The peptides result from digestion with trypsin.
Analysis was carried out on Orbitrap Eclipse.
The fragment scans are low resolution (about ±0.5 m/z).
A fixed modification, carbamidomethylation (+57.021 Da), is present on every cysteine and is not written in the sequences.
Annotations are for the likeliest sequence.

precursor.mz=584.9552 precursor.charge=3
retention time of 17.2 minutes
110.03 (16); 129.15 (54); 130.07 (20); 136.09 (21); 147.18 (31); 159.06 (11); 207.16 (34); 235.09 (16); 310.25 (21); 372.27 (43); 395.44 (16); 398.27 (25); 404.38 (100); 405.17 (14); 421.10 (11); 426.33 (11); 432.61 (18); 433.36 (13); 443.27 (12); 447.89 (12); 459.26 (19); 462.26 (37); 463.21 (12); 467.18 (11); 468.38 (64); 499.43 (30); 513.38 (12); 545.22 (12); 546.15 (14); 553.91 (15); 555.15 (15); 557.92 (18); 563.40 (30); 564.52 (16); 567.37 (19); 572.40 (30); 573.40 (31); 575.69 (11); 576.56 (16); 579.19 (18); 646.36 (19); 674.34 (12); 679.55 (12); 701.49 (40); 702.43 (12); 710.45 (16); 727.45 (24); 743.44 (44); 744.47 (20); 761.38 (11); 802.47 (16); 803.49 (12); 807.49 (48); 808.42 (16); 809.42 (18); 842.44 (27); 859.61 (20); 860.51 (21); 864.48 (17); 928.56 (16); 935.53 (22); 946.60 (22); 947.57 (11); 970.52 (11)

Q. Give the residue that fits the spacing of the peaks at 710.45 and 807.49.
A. Subtraction gives 97.04, which matches the residue mass of proline (P) (97.05).

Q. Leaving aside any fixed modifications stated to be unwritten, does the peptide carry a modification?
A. Yes. On the peptide: oxidation on M12 and oxidation on M16.

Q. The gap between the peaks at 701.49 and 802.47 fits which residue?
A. Delta = 100.98; match: threonine (T) (residue mass 101.05).

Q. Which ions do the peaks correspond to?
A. 404.38 y7 2+, 129.15 y1-H2O or b3 2+, 807.49 y7, 701.49 b7, 462.26 y4, 147.18 y1, 563.40 y5, 572.40 b6, 946.60 b10, 859.61 b9, 459.26 b5, 646.36 b13 2+, 579.19 parent-H2O 3+, 808.42 y7 13C, 928.56 b10-H2O, 802.47 b8, 710.45 y6, 463.21 y4 13C, 447.89 y8 2+, 513.38 b11-H2O 2+, 702.43 b7 13C, 947.57 b10 13C

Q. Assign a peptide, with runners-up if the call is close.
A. KAGTTLETGSPM(ox)TPAM(ox)K
Confidence: 99%
Other candidates: nothing close

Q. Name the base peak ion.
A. m/z: 404.38 | Ion: y7 2+ | Description: the last 7 residues (PMTPAMK), charge 2+

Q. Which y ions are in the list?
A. y1, y4, y5, y6, y7 and y8.

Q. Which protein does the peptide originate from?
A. Uncharacterized protein (TGME49_320030, A0A125YRH1), residues 522 to 538.